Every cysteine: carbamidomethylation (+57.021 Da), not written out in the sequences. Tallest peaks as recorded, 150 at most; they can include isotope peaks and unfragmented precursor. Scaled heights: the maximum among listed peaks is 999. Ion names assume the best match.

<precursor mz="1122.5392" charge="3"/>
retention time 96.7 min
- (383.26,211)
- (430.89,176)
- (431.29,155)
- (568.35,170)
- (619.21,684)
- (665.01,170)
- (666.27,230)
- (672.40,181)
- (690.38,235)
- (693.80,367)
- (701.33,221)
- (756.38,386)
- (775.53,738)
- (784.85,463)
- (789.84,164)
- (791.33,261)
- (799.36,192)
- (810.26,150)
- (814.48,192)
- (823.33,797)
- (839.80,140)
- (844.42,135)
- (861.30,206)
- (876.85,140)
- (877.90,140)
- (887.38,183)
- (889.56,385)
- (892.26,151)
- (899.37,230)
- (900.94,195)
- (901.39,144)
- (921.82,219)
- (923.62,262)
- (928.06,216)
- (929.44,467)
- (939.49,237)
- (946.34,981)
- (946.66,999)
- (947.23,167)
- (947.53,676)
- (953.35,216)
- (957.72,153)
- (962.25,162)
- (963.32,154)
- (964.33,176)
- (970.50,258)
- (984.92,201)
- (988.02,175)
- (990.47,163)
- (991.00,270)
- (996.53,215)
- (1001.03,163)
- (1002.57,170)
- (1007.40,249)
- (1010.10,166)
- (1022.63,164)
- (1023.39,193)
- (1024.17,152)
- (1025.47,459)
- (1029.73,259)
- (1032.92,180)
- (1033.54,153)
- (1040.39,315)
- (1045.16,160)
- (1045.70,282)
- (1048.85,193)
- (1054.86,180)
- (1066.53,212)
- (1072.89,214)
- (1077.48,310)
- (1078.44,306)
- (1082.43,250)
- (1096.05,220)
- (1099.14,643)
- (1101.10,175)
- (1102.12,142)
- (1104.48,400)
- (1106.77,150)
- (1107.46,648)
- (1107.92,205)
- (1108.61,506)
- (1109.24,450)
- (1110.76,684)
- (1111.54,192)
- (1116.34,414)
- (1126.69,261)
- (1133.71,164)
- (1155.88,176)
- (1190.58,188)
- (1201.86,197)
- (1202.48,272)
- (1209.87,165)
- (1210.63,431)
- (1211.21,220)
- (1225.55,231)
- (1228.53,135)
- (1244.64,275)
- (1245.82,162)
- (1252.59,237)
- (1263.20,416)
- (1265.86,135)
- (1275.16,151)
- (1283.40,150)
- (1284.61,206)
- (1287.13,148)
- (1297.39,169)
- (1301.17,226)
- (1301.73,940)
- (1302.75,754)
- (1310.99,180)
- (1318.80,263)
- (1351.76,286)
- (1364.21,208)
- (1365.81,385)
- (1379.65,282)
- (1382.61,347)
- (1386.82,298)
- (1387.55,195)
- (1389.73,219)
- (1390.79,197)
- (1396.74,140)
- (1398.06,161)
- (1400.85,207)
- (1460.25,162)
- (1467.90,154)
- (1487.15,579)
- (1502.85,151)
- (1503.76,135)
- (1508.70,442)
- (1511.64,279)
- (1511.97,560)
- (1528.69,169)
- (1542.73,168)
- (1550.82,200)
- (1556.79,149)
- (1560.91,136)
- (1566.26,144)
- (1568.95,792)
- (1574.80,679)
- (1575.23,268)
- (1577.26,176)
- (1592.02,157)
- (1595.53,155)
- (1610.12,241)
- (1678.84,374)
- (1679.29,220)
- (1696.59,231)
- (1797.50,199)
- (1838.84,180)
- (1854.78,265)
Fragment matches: 431.29 is y5 | 619.21 is y7 | 690.38 is b13(2+) | 756.38 is y17(2+) | 775.53 is y9 | 784.85 is y18(2+) | 889.56 is y10 | 899.37 is b17(2+) | 928.06 is b18(2+) | 929.44 is y21(2+) | 946.66 is y11 | 1025.47 is b9 | 1126.69 is b10 | 1210.63 is b24(2+) | 1244.64 is y14 | 1245.82 is y14+i | 1301.73 is y15 | 1302.75 is y15+i | 1379.65 is b13 | 1396.74 is y16-H2O | 1508.70 is b14 | 1511.97 is y17 | 1568.95 is y18 | 1574.80 is b33(2+) | 1678.84 is b16-H2O | 1854.78 is b18
Top candidate: TP(ox)GHPEFGWTPGVESTTGPLGQGIGNGVGMAAAAK
Reliability: 50%
Competing matches: TPGHPEFGW(ox)TPGVESTTGPLGQGIGNGVGMAAAAK (15%); TPGHPEFGWTP(ox)GVESTTGPLGQGIGNGVGMAAAAK (15%); TPGHP(ox)EFGWTPGVESTTGPLGQGIGNGVGMAAAAK (5%)
Same sequence; the site is what is uncertain.
Source protein: Transketolase (AB1Y20_001619, A0AB34K965) | Position in protein: 143-177 | Organism: Prymnesium parvum

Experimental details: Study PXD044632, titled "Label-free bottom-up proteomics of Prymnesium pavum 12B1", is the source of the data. Sample from Prymnesium parvum. Digestion protease: trypsin. The fragmentation method was CID, and the measurements were made on Orbitrap Fusion. Fragments were measured at unit resolution, so match them within 0.5 m/z.